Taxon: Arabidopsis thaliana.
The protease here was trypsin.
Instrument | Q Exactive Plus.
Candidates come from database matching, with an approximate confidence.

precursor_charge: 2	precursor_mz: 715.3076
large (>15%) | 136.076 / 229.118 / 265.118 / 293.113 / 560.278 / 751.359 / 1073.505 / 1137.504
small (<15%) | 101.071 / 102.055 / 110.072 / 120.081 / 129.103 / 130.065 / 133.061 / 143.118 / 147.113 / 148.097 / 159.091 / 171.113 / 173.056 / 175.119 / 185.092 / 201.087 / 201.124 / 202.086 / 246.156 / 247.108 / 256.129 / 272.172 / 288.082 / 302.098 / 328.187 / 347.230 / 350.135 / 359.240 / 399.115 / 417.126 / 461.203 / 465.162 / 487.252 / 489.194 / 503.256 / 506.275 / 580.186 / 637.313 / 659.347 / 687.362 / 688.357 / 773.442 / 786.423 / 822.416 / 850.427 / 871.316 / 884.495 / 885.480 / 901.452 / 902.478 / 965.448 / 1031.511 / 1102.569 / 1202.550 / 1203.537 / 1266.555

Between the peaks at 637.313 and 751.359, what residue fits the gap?
Peak-to-peak difference 114.046; matches asparagine (N), residue mass 114.043.

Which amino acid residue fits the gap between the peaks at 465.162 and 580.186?
Subtraction gives 115.024, which matches the residue mass of aspartate (D) (115.027).

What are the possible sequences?
YEGDDVNMM(ox)LAR
Probability: 0.95

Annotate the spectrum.
y1 175.119
y2 246.156
y3 359.240
y4 506.275
y5 637.313
y6 751.359
y7 850.427
y8 965.448
y10 1137.504
y11 1266.555
b2 293.113
b3 350.135
b4 465.162
b5 580.186
y6-CH4SO 687.362
y8-CH4SO 901.452
y10-CH4SO 1073.505
y11-CH4SO 1202.550
a2 265.118
internal GD 173.056
internal GDD 288.082
internal EGD 302.098
internal EGDD 417.126
Imm-E 102.055
Imm-Y 136.076

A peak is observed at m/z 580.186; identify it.
The m/z 580.186 peak is b5, meaning the first 5 residues (YEGDD), charge 1+.

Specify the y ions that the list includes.
y1, y2, y3, y4, y5, y6, y7, y8, y10 and y11.